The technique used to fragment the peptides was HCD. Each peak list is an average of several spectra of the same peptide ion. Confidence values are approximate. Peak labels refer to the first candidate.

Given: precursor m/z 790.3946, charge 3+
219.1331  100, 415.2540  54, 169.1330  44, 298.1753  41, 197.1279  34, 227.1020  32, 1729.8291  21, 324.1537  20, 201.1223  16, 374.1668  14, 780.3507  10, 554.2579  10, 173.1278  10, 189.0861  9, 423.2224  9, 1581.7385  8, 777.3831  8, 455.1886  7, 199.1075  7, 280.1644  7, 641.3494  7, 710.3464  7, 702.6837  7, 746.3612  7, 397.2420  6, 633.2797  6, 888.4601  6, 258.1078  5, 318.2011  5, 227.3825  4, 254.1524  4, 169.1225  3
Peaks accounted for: {"y2 +TV": 219.1331, "y3 +V": 318.2011, "y4 +P": 415.2540, "y6 +PE": 641.3494, "b2 +ST": 189.0861, "b8": 633.2797, "b9 +L": 746.3612, "b16": 1581.7385, "y2-H2O": 201.1223, "y4-H2O": 397.2420, "b3-H2O": 258.1078, "PV-CO internal": 169.1330, "PV internal": 197.1279, "PE-CO internal": 199.1075, "PE internal": 227.1020, "PVT-H2O internal": 280.1644, "PVT internal": 298.1753, "PEP internal": 324.1537, "FPE internal": 374.1668, "PEPV internal": 423.2224, "KDYF internal": 554.2579}
Peptide candidates:
#1 STSGGTAALGC[+57.0215]LVKDYFPEPVTV - 0.90
Elemental formula: C105H165N25O35S; Monoisotopic mass: 2368.1621 Da; Order taken from the database: S1-T2, S3-A8, G10-Y16, P18-E19, T22-V23